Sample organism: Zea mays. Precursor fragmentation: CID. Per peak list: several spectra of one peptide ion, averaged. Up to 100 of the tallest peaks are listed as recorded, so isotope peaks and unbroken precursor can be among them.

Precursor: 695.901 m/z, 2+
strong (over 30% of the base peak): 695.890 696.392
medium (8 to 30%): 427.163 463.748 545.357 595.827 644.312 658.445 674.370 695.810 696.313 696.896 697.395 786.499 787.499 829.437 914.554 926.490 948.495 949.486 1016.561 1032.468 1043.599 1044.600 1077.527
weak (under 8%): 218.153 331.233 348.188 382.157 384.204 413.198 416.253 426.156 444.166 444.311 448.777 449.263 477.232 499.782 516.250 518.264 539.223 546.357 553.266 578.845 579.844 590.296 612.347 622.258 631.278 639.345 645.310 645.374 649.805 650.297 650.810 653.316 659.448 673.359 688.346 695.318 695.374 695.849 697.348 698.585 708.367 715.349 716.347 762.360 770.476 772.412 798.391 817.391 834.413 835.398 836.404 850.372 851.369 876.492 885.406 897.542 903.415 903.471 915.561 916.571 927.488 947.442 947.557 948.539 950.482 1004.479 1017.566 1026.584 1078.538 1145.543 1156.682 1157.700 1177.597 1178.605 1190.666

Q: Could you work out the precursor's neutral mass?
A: 1389.787 Da, found by subtracting 1.00728 from the m/z and multiplying the difference by 2.

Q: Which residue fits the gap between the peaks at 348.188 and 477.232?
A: The match is glutamate (E): gap 129.044, residue mass 129.043.

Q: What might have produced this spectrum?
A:
- SFIEQQITLIAK 99%

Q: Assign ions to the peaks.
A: y2+ at 218.15; y3+ at 331.23; y4+ at 444.31; y5+ at 545.36; y6+ at 658.45; y7+ at 786.50; y8+ at 914.55; y9+ at 1043.60; y10+ at 1156.68; y10++ at 578.85; b3+ at 348.19; b4+ at 477.23; y8-NH3+ at 897.54; y8-H2O++ at 448.78; y8-NH3++ at 449.26; y9-NH3+ at 1026.58; b6-H2O+ at 715.35; parent++ at 695.89; y5+ 13C at 546.36; y6+ 13C at 659.45; parent++ 13C at 696.39; parent++ 13C2 at 696.90; parent++ 13C3 at 697.40; y7+ 13C at 787.50; y8+ 13C at 915.56; y8+ 13C2 at 916.57; y9+ 13C at 1044.60; y10+ 13C at 1157.70

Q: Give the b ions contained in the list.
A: b3 and b4.

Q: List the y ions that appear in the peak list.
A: y2, y3, y4, y5, y6, y7, y8, y9 and y10.